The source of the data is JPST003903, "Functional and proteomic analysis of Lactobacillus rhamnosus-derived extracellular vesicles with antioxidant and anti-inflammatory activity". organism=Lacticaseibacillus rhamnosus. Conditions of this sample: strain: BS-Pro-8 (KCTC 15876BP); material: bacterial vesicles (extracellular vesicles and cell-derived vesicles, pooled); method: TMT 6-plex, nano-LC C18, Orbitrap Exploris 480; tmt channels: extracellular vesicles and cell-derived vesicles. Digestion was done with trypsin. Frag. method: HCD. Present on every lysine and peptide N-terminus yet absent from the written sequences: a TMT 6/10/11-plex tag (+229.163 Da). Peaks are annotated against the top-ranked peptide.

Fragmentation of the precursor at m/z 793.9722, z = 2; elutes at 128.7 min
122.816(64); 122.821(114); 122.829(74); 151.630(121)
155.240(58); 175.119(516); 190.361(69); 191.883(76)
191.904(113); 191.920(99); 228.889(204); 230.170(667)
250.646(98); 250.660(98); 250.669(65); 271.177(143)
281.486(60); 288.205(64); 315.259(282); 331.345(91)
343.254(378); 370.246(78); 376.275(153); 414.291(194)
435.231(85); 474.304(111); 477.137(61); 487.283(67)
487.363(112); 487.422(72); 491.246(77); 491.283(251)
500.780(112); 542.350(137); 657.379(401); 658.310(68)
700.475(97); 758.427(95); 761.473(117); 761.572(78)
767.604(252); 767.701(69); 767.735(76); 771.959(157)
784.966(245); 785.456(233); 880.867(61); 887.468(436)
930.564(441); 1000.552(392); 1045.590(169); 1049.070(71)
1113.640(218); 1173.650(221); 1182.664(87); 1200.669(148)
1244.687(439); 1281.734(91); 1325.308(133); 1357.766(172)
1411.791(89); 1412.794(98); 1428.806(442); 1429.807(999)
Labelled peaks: 175.119 is y(1) +R, 288.205 is y(2) +I, 474.304 is y(4) +SV, 700.475 is y(6) +LI, 930.564 is y(8) +TE, 1045.590 is y(9) +D, 1173.650 is y(10) +Q, 1244.687 is y(11) +A, 343.254 is b(1) +L, 414.291 is b(2) +A, 542.350 is b(3) +Q, 657.379 is b(4) +D, 758.427 is b(5) +T, 887.468 is b(6) +E, 1000.552 is b(7) +L, 1113.640 is b(8) +I, 1200.669 is b(9) +S, 271.177 is y(2)-NH3, 370.246 is y(3)-NH3, 1182.664 is b(9)-H2O, 1281.734 is b(10)-H2O, 315.259 is a(1), 784.966 is p-H2O 2+, 785.456 is p-NH3 2+, 230.170 is cleaved tag
Peptide call: LAQDTELISVIR
Estimated probability: 99%
Explained intensity: 54%
Backbone bonds with an ion: 11 of 11
Precursor neutral mass: 1585.930 Da
Order not fixed by the main ion series: none